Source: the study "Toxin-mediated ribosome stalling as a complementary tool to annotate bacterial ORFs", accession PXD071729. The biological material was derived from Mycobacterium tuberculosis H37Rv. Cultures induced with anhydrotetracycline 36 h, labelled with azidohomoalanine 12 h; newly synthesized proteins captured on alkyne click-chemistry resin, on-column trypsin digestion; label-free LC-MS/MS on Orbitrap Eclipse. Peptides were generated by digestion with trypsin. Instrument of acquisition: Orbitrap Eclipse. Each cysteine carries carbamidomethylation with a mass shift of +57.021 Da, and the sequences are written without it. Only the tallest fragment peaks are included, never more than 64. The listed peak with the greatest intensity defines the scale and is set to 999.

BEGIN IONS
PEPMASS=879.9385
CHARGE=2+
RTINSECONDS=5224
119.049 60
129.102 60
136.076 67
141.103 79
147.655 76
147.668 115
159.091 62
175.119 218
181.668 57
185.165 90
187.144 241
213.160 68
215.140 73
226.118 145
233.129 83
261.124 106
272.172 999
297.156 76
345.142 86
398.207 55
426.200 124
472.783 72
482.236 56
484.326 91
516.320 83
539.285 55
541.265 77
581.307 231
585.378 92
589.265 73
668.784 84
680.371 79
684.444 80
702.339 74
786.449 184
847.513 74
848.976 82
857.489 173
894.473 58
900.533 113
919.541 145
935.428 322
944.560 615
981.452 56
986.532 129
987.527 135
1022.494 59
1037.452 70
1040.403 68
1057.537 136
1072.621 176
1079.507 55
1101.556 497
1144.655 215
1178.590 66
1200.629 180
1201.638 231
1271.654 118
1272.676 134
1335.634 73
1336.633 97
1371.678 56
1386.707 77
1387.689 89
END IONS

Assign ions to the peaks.
272.172 -> y2 | 581.307 -> y5 | 175.119 -> y1 | 1057.537 -> y9 | 426.200 -> int(PQAE) | 261.124 -> b2 | 233.129 -> a2 | 680.371 -> y6 | 297.156 -> int(PQA) | 702.339 -> b6 | 589.265 -> b5 | 136.076 -> imm(Y) | 1178.590 -> b10 | 894.473 -> y8 | 539.285 -> int(PQAEL) | 1079.507 -> b9

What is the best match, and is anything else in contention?
YPQAELYDVVPPDPR (confidence 0.99)

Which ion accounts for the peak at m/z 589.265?
m/z 589.265 corresponds to b5, i.e. the first 5 residues (YPQAE), charge 1+.

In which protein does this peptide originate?
Biotin-dependent 3-methylcrotonyl-coenzyme A carboxylase beta1 subunit (accD1, I6YDK7), residues 278 to 292.

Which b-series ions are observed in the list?
b2, b5, b6, b9 and b10.

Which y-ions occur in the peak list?
y1, y2, y5, y6, y8 and y9.